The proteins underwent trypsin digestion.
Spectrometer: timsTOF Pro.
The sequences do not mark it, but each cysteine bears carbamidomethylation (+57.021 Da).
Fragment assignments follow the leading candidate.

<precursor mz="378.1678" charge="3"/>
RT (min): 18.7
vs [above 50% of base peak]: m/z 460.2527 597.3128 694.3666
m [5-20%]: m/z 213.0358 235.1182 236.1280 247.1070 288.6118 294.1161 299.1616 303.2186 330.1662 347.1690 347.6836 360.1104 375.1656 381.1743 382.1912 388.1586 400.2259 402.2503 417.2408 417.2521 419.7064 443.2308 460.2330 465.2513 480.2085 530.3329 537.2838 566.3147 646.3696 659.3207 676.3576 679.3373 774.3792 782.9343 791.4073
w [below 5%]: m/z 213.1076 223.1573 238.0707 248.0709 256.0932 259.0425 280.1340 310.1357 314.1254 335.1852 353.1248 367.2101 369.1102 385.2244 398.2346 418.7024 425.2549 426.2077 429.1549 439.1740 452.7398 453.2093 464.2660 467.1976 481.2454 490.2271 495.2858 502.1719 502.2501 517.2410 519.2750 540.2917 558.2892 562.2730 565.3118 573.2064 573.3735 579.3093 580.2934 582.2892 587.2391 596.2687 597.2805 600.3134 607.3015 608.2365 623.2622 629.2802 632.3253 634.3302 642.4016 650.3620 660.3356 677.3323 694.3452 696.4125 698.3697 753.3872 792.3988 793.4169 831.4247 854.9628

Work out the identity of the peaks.
460.2527: y_4+
597.3128: y_5+
694.3666: y_6+
347.1690: y_3+
299.1616: y_5++
235.1182: int. PH
347.6836: y_6++
676.3576: y_6-H2O+
443.2308: y_4-NH3+

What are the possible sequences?
YDCPHLGDR
Estimated probability: 0.95
Could also be: n/a

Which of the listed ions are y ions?
y3, y4, y5 and y6.

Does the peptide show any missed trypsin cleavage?
Missed cleavages: none.

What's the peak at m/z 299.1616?
m/z 299.1616 is identified as y_5++, representing the last 5 residues (HLGDR), charge 2+.

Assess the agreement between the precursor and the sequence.
Taking 378.1662 as the calculated m/z, the error equals +4.3 ppm.